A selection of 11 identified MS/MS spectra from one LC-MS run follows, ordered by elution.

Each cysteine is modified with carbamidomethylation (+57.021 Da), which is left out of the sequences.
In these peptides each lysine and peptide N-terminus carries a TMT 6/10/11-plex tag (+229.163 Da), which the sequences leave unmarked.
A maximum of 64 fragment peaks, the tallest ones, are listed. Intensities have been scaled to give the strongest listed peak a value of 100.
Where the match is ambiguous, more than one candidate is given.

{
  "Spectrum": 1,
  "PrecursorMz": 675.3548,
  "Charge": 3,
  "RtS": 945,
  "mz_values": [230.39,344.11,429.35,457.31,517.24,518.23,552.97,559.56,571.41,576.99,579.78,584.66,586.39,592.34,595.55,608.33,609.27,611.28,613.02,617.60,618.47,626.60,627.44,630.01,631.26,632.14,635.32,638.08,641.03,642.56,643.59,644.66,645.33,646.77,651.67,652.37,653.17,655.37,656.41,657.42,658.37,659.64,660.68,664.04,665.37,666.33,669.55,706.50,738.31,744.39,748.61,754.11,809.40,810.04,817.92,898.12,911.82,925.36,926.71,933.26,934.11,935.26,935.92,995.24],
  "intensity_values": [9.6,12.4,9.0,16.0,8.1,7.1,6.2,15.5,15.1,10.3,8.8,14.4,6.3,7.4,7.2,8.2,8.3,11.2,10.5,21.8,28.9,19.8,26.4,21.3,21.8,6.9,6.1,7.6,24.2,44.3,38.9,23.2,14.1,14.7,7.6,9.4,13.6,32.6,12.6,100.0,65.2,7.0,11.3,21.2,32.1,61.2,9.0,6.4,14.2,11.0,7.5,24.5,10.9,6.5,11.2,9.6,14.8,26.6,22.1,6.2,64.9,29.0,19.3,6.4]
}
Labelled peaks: b12+++ at 617.60; y9++ at 641.03; p-H2O+++ at 669.55; y6+ at 738.31; b4+ at 744.39; y11++ at 754.11; y12++ at 817.92; b12++ at 925.36
Proposed peptide: CQPEANKPTHNNR
How sure: very likely
PTMs: only the fixed ones | Molecular formula: C78[13C]8H140N26[15N]2O26S | Order not shown by the fragments: P3-E4, A5-K7, P8-N12

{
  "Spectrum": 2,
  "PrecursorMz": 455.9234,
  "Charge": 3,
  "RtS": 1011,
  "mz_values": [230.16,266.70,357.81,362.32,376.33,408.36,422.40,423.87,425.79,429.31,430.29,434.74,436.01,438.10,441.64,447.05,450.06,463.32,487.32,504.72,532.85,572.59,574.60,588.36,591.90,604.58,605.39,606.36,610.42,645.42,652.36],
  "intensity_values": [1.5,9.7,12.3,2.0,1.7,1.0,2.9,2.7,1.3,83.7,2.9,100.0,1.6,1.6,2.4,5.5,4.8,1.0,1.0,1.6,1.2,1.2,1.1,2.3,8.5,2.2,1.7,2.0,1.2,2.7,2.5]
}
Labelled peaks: b4++ at 357.81; b5++ at 422.40; p-H2O+++ at 450.06; y3+ at 652.36
Proposed peptide: NRVDEM[+15.9949]K
How sure: very likely
PTMs: oxidation on M6 | Molecular formula: C51[13C]8H102N14[15N]2O18S | Order not shown by the fragments: N1-D4, M6-K7

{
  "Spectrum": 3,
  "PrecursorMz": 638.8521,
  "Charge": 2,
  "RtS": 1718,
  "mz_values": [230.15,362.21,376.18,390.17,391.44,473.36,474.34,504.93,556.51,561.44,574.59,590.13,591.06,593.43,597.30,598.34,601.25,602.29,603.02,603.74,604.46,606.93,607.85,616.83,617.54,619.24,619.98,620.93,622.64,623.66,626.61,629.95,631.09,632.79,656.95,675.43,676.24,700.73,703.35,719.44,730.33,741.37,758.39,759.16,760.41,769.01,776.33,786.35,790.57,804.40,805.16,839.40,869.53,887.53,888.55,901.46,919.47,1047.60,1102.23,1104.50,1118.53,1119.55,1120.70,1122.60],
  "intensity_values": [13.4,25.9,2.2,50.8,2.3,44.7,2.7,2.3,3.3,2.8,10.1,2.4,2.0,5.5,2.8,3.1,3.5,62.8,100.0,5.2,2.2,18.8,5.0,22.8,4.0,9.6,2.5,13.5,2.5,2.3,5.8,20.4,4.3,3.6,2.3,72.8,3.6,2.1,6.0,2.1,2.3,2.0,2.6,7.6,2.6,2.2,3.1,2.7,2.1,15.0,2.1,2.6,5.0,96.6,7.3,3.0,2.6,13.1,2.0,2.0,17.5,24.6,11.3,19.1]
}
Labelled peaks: a1+ at 362.21; y1+ at 376.18; b1+ at 390.17; y2+ at 473.36; y2+ iso1 at 474.34; y3+ at 574.59; b3+ at 602.29; p-H2O++ at 629.95; y4+ at 675.43; y4+ iso1 at 676.24; b4+ at 703.35; b5-H2O+ at 786.35; y5+ at 790.57; b5+ at 804.40; y6-H2O+ at 869.53; y6+ at 887.53; y6+ iso1 at 888.55; b6+ at 901.46
Proposed peptide: CPDTTPK
How sure: near certain
PTMs: only the fixed ones | Molecular formula: C49[13C]8H95N11[15N]2O17S | Order not shown by the fragments: none

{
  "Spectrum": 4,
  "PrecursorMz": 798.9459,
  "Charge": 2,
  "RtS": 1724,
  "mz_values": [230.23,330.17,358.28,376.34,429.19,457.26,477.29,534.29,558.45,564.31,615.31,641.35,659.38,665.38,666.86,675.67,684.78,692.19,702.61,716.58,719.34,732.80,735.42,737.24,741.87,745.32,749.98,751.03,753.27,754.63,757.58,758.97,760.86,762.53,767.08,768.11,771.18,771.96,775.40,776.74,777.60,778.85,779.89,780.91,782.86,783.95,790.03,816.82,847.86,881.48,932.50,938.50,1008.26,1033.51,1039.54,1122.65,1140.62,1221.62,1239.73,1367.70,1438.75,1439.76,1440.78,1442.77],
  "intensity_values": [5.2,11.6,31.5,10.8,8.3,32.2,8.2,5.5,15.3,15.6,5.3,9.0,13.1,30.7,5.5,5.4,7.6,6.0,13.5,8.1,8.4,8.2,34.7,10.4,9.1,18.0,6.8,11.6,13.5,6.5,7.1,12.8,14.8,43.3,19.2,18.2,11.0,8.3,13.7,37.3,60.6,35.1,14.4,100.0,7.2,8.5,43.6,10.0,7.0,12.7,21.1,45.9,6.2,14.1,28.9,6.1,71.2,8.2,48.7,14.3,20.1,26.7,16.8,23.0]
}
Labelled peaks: a1+ at 330.17; b1+ at 358.28; y1+ at 376.34; a2+ at 429.19; b2+ at 457.26; y2+ at 477.29; b3+ at 558.45; y3+ at 564.31; b4-H2O+ at 641.35; b4+ at 659.38; y4+ at 665.38; p-H2O++ at 790.03; y6+ at 881.48; b7+ at 932.50; y7+ at 938.50; b8+ at 1033.51; y8+ at 1039.54; y9-H2O+ at 1122.65; y9+ at 1140.62; b10+ at 1221.62; y10+ at 1239.73
Proposed peptide: QVTTGSETSTK
How sure: near certain
PTMs: only the fixed ones | Molecular formula: C61[13C]8H119N15[15N]2O25 | Order not shown by the fragments: S6-E7

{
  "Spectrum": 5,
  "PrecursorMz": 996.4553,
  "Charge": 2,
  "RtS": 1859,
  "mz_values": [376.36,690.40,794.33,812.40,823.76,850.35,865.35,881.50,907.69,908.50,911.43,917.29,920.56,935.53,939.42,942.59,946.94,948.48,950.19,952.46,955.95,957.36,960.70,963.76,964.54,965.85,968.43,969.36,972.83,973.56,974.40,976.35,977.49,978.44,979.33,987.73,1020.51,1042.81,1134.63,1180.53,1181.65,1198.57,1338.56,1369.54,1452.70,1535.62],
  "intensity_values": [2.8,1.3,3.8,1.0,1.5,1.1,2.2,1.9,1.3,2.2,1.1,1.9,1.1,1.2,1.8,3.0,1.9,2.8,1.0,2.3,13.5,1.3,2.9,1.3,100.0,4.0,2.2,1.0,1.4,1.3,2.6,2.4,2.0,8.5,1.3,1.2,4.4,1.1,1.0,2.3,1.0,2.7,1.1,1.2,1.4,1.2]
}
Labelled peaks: y1+ at 376.36; y7+ at 1020.51; b8+ at 1198.57
Proposed peptide: YM[+15.9949]NGTCPEGNSCK
How sure: very likely
PTMs: oxidation on M2 | Molecular formula: C75[13C]8H132N20[15N]2O28S3 | Order not shown by the fragments: Y1-C6, P7-E8, G9-C12

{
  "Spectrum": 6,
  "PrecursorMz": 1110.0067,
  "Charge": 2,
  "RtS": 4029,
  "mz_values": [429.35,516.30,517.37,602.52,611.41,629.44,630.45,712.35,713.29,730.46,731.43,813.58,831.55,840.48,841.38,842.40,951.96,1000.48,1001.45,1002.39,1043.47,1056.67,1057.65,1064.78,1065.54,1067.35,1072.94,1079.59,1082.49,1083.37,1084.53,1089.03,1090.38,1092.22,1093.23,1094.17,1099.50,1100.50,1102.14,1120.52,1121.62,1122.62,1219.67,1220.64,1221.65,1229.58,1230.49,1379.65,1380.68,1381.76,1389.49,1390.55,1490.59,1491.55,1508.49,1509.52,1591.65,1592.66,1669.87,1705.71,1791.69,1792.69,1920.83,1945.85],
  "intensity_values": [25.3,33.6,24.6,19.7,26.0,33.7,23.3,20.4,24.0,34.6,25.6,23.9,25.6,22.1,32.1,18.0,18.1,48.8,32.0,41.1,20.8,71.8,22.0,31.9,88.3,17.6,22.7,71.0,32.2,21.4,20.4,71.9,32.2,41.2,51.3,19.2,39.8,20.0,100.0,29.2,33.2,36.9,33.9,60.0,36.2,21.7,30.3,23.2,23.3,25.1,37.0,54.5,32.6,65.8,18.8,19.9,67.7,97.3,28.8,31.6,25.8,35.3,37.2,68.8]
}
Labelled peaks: b2+ at 429.35; b3+ at 516.30; b4-H2O+ at 611.41; b4+ at 629.44; y5+ at 712.35; b5+ at 730.46; b6-H2O+ at 813.58; b6+ at 831.55; y7+ at 840.48; y8+ at 1000.48; y8+ iso1 at 1001.45; y9+ at 1099.50; y9+ iso1 at 1100.50; b8+ at 1120.52; b9+ at 1219.67; b10+ at 1379.65; b10+ iso1 at 1380.68
Proposed peptide: AQSLTTCEVCGACFETR
How sure: near certain
PTMs: only the fixed ones | Molecular formula: C87[13C]4H148N25[15N]O32S3 | Order not shown by the fragments: A1-Q2, C7-E8, G11-A12, C13-R17

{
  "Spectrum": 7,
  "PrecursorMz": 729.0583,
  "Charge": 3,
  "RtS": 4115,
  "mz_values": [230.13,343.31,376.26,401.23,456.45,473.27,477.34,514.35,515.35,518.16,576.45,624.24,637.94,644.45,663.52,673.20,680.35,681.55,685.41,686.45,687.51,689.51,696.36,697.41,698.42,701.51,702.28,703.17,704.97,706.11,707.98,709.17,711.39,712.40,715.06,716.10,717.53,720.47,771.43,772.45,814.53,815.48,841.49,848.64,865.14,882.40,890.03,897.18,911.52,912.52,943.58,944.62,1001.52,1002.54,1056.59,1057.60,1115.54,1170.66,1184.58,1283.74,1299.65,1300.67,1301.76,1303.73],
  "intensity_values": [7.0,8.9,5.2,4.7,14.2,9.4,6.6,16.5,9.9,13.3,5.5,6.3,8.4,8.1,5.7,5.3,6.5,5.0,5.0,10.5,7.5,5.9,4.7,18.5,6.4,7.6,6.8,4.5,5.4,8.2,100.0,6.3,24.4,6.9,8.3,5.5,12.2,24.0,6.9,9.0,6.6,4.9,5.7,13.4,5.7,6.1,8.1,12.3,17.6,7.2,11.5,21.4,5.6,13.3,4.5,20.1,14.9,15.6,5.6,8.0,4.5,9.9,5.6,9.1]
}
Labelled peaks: y1+ at 376.26; y8++ at 456.45; y2+ at 473.27; b9++ at 637.94; y5+ at 644.45; y12++ at 673.20; b10++ at 686.45; b11-H2O++ at 706.11; b11++ at 715.06; b12++ at 771.43; y7+ at 814.53; b5+ at 841.49; y15++ at 848.64; y16++ at 897.18; y8+ at 911.52; y8+ iso1 at 912.52
Proposed peptide: YPGFM[+15.9949]PQAHPGLGGGPK
How sure: near certain
PTMs: oxidation on M5 | Molecular formula: C95[13C]8H155N23[15N]2O25S | Order not shown by the fragments: G3-M5, P6-H9

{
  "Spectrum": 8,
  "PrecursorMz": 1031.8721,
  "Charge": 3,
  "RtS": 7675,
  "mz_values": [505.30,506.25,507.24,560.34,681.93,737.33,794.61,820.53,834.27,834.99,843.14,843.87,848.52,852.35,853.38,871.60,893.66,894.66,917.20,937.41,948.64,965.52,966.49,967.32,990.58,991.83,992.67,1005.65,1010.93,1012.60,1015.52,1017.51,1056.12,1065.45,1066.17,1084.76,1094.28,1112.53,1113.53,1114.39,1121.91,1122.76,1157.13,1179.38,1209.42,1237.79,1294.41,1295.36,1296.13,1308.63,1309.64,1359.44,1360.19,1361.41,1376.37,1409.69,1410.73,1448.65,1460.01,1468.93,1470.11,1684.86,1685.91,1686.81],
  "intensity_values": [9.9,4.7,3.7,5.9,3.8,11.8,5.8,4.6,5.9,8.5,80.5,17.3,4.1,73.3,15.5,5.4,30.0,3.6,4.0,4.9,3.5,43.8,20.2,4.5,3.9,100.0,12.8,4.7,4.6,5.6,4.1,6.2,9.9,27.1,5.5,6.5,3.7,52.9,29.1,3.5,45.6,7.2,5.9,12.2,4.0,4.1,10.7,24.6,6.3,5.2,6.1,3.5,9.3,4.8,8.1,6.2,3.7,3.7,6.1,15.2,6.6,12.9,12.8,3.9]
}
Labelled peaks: y2+ at 505.30; y7++ at 560.34; b4+ at 737.33; y11++ at 794.61; y12++ at 843.14; b5+ at 852.35; b5+ iso1 at 853.38; y13++ at 893.66; a6+ at 937.41; b6+ at 965.52; b6+ iso1 at 966.49; y6+ at 990.58; y15++ at 991.83; y16-H2O++ at 1056.12; y16++ at 1065.45; b7+ at 1112.53; b7+ iso1 at 1113.53; y17++ at 1121.91; y18++ at 1179.38; b19++ at 1237.79; y20++ at 1294.41; b20++ at 1295.36; b9+ at 1308.63; b10+ at 1409.69; b10+ iso1 at 1410.73; y12+ at 1684.86; y12+ iso1 at 1685.91
Proposed peptide: NYTEDIFPVTPPELEETIRDEK
How sure: near certain
PTMs: only the fixed ones | Molecular formula: C133[13C]8H219N29[15N]2O46 | Order not shown by the fragments: N1-Y2, T3-E4, P8-V9, P12-E15, T17-R19, E21-K22

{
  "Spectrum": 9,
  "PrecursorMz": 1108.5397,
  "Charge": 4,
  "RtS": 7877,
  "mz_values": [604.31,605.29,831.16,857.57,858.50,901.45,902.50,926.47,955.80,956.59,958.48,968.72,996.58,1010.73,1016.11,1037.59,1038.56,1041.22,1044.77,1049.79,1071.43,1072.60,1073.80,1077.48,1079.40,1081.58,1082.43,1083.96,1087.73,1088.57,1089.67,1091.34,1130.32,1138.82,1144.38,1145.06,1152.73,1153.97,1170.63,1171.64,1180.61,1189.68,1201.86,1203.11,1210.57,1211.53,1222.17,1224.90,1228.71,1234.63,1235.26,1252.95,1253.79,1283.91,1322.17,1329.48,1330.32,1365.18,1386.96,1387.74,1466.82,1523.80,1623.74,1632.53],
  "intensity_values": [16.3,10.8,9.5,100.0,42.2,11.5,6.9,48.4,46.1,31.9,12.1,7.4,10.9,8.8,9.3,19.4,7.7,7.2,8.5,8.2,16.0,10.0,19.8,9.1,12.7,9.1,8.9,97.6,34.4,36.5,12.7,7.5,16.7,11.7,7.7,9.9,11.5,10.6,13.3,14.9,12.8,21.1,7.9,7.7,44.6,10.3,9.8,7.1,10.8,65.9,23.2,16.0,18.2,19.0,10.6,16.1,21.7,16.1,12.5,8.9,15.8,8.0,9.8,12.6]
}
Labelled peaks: b3+ at 604.31; y15++ at 857.57; b6+ at 901.45; b6+ iso1 at 902.50; y17++ at 955.80; b7+ at 958.48; b8+ at 1071.43; b8+ iso1 at 1072.60; y19++ or y28+++ at 1087.73; y20++ at 1144.38; b9+ at 1170.63; y32+++ at 1210.57; y23++ at 1329.48; y11+ at 1330.32
Proposed peptide: M[+15.9949]NIPTVGIVDTNCNPCLITYPVPGNDDSPLAVHLYCR
How sure: very likely
PTMs: oxidation on M1 | Molecular formula: C189[13C]4H305N50[15N]O60S4 | Order not shown by the fragments: M1-I3, P4-T5, D10-N14, P15-L17, I18-Y20, P21-V22, P23-D26, D27-R37

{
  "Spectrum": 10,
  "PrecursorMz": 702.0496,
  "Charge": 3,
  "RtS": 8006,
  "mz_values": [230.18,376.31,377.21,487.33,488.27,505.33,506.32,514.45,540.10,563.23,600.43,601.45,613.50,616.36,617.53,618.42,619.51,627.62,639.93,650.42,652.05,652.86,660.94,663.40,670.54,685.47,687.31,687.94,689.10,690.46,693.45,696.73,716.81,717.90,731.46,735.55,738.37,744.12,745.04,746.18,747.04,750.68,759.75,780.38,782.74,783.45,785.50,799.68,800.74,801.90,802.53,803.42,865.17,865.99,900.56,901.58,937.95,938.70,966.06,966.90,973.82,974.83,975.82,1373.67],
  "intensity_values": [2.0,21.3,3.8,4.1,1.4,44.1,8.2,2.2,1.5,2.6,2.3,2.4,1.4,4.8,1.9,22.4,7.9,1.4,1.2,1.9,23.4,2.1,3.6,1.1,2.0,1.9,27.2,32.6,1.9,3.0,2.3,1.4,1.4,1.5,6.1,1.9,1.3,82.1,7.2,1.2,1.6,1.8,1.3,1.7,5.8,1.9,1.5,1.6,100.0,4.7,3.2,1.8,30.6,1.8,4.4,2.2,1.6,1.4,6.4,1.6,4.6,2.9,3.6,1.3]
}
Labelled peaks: y1+ at 376.31; y1+ iso1 at 377.21; y2-H2O+ at 487.33; y2-H2O+ iso1 at 488.27; y2+ at 505.33; y2+ iso1 at 506.32; y3-H2O+ at 600.43; y3-NH3+ at 601.45; b8++ at 616.36; y3+ at 618.42; y3+ iso1 at 619.51; b9++ at 652.05; b3+ or b10++ at 687.31; y4+ at 731.46; b11++ at 744.12; b12++ at 800.74; y5+ at 802.53; y5+ iso1 at 803.42; b13++ at 865.17; b5+ at 900.56; b5+ iso1 at 901.58; b10+ at 1373.67
Proposed peptide: YFFNVSDEAALLEK
How sure: near certain
PTMs: only the fixed ones | Molecular formula: C93[13C]8H152N18[15N]2O28 | Order not shown by the fragments: Y1-V5, S6-E8

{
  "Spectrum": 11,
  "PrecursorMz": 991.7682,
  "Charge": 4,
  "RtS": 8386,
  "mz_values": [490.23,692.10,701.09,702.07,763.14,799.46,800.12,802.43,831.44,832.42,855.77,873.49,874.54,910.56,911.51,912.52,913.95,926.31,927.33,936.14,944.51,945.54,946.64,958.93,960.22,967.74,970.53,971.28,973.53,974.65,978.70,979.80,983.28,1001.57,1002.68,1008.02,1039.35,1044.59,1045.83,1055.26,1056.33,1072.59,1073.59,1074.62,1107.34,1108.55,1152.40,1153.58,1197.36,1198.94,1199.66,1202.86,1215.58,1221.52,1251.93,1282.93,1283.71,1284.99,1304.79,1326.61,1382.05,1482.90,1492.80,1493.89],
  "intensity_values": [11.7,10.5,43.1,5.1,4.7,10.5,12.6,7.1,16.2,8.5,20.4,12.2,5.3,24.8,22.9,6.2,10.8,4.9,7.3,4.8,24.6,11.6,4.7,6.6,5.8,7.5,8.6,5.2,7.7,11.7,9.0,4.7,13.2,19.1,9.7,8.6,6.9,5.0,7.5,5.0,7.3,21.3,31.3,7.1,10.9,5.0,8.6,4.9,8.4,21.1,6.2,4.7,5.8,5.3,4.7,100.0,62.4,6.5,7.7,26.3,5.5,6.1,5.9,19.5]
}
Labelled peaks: b13++ at 701.09; y21+++ at 799.46; b6+ at 802.43; y23+++ at 855.77; b7+ at 873.49; b7+ iso1 at 874.54; b8+ at 944.51; b8+ iso1 at 945.54; y9+ at 973.53; b9+ at 1001.57; b9+ iso1 at 1002.68; b21-H2O++ at 1107.34; y21++ at 1198.94; b23++ at 1251.93; y23++ at 1282.93; y24++ at 1326.61
Proposed peptide: GSFPLAAAGPSQSPAPPLPEEDRM[+15.9949]DLNPSFLGIALR
How sure: very likely
Also possible: STVALTAAGEAEDGTGRWRAGLGGGTQEGPLAGTYK, long shot
More than one sequence is compatible with the scan.
PTMs: oxidation on M24 | Molecular formula: C174[13C]4H280N45[15N]O54S | Order not shown by the fragments: G1-A6, P10-Q12, P14-A15, P16-R23, M24-N27, P28-R36

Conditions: Organism: Homo sapiens. Recorded for this sample: fraction: 17. Proteins were proteolysed with trypsin. These are CID spectra acquired on Orbitrap Fusion Lumos. The fragment scans are low resolution (about ±0.5 m/z).